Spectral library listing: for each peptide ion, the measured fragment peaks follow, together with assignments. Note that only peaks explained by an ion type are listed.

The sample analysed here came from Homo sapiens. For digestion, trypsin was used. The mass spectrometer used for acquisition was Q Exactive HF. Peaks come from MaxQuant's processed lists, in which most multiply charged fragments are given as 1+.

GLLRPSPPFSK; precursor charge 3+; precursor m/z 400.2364
1028.588=100 [y9], 234.145=47 [y2], 147.112=38 [y1]
478.266=37 [y4], 575.319=28 [y5], 624.380=25 [b6]
171.113=18 [b2], 216.134=17 [y2-H2O], 596.385=12 [a6]
380.204=7 [y7^2], 332.158=7 [internal PFS]
Chance of being right: 0.99